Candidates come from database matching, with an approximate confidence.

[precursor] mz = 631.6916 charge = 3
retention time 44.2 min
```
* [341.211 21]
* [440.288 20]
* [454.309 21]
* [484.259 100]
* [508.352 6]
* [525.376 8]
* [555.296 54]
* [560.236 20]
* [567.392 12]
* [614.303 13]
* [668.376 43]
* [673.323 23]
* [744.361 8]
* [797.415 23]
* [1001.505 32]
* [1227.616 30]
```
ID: VGAVLILPEGFELAPPDR [0.90]
Mods: none | Chemical formula: C88H141N21O25 | Calculated mass: 1892.0407 Da | Bond coverage: 7 of 17 | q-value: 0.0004
Ions assigned:
ion	m/z
b5	440.288
y4	484.259
y5	555.296
PEGFE internal	560.236
y11 2+	614.303
y6	668.376
PEGFEL internal	673.323
y7	797.415
y9	1001.505
y11	1227.616

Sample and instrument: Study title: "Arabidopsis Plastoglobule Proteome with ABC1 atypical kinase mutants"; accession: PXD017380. The sample originates from Arabidopsis thaliana. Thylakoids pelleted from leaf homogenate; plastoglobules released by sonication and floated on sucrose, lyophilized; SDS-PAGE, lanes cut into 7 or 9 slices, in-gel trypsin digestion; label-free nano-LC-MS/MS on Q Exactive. Sample details: strain: Col-0; time: 2.5 weeks growth; medium: soil, 16 hour photoperiod. Digestion of the proteins employed trypsin. The experiment used Q Exactive as its mass spectrometer.